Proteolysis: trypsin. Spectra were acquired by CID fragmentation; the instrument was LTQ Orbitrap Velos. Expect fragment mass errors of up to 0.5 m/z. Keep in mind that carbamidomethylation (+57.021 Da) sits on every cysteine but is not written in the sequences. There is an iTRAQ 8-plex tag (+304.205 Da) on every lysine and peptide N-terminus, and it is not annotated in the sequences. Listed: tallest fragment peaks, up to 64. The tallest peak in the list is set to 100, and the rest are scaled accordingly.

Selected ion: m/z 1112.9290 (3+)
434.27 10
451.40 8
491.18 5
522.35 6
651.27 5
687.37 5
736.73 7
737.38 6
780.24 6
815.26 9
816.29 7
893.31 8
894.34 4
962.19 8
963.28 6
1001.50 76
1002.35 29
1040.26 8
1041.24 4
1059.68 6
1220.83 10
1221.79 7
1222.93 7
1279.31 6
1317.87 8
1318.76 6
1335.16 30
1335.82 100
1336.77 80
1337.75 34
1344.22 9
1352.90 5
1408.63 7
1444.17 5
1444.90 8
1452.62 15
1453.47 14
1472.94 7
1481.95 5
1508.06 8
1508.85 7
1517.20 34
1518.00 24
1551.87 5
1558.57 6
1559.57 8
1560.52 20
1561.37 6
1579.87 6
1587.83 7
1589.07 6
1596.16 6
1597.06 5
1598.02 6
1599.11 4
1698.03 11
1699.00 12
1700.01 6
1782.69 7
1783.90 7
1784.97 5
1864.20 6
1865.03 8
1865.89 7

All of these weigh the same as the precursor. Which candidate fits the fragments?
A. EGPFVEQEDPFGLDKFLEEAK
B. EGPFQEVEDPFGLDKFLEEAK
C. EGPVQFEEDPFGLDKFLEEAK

C = EGPVQFEEDPFGLDKFLEEAK. The matched b and y ions number 22 for A, 21 for B and 24 for C.

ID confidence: 99%
Fragment assignments: 434.27 b1 | 451.40 y1 | 491.18 b2 | 522.35 y2 | 651.27 y3 | 687.37 b4 | 780.24 y4 | 815.26 b5 | 893.31 y5 | 894.34 y5 iso1 | 1001.50 y12^2 | 1220.83 b8 | 1221.79 b8 iso1 | 1279.31 b17^2 | 1335.82 b9 | 1336.77 b9 iso1 | 1452.62 y20^2 | 1472.94 y7 | 1579.87 b11 | 1587.83 y8 | 1865.03 b14 | 1865.89 b14 iso1